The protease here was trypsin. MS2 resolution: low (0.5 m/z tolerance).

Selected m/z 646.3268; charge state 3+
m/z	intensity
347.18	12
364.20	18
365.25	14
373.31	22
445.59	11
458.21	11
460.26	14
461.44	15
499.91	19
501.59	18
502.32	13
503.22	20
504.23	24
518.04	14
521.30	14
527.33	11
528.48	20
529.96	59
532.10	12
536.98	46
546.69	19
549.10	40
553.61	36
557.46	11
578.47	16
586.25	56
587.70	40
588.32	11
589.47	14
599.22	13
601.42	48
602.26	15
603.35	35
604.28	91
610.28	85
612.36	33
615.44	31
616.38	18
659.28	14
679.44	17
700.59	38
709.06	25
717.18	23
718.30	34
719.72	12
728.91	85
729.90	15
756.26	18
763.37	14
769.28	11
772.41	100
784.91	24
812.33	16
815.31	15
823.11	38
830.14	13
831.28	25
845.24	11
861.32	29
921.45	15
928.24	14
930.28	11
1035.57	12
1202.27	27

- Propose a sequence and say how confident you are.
  EYTSGDLIHGFITIENK
Conf.: confident, 99%
Also possible: none found

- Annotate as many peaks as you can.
  461.44 → y8^2
499.91 → b9-H2O^2
503.22 → y4
528.48 → b10-H2O^2
529.96 → y9^2
549.10 → y15^3
586.25 → y10^2
603.35 → y16^3
604.28 → y5
700.59 → y12^2
709.06 → b13-H2O^2
718.30 → b13^2
728.91 → y13^2
772.41 → y14^2
823.11 → y15^2
830.14 → b15-H2O^2
921.45 → y8

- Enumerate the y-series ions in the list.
  y4, y5, y8, y9, y10, y12, y13, y14, y15 and y16.

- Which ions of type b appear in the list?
  b13.

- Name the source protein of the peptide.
  Ubiquitin ligase-binding protein BUL1 (BUL1, P48524), residues 280 to 296.